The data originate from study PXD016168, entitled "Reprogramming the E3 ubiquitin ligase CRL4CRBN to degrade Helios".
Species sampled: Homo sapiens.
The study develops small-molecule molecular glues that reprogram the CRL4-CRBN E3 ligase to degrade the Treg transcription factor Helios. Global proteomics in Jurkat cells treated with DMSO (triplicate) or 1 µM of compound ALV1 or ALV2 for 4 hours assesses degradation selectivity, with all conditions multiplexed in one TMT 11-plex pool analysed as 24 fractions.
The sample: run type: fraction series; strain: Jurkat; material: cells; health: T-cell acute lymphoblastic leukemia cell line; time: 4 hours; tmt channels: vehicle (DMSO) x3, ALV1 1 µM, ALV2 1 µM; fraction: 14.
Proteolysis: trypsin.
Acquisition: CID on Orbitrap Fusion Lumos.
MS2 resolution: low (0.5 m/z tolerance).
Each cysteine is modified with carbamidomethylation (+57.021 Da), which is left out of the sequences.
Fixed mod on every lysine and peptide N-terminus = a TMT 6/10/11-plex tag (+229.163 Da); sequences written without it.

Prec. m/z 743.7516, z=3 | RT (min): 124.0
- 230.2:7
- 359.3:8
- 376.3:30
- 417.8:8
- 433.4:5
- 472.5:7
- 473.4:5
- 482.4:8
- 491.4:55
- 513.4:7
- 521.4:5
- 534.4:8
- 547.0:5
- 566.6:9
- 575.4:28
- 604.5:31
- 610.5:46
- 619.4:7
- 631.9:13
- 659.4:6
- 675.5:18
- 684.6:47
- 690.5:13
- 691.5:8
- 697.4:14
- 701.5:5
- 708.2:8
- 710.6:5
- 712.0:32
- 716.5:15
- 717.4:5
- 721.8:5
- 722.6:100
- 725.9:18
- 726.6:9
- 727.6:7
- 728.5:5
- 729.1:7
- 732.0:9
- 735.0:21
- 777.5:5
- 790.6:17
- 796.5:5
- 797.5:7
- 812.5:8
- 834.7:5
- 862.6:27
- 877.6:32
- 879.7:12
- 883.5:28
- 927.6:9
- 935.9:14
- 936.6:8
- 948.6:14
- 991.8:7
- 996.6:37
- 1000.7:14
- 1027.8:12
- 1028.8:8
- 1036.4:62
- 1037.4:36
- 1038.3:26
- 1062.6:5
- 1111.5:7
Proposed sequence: EIFQDFQEETKK [99%]
Modifications: only the fixed ones; Theoretical neutral mass: 2228.2297 Da; Share of listed intensity explained: 21%; Bond coverage: 8 of 11; Protein match: La-related protein 1B (LARP1B, Q659C4); Taxon: Homo sapiens; Measured neutral mass: 2228.233 Da; Stretches of unproven order: Q4-D5, F6-Q7, T10-K11
Fragment annotation: 376.3 -> y1 | 834.7 -> y3 | 417.8 -> y3 2+ | 482.4 -> y4 2+ | 547.0 -> y5 2+ | 684.6 -> y7 2+ | 879.7 -> y10 2+ | 935.9 -> y11 2+ | 472.5 -> b2 | 619.4 -> b3 | 862.6 -> b5 | 716.5 -> y2-NH3 | 675.5 -> y7-H2O 2+ | 359.3 -> b1 or y1-NH3 | 717.4 -> y2-NH3 13C